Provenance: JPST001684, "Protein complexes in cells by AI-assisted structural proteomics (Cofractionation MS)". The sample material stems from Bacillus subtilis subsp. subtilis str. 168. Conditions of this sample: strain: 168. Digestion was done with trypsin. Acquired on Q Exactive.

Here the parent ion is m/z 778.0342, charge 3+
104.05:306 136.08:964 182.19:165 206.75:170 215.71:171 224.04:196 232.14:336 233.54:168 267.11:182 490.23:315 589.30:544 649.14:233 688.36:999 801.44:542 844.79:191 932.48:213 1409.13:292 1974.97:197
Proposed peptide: EHNQGVAYLDDGTMIVVEEGR
Confidence: probable, 90%
Mods: none
Mass error: +0.3 ppm
Matched intensity: 71%
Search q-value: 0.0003
Species: Bacillus subtilis
Measured neutral mass: 2331.081 Da
Explained peaks: 232.14: y2, 490.23: y4, 589.30: y5, 688.36: y6, 801.44: y7, 932.48: y8, 267.11: b2, 104.05: imm(M), 136.08: imm(Y)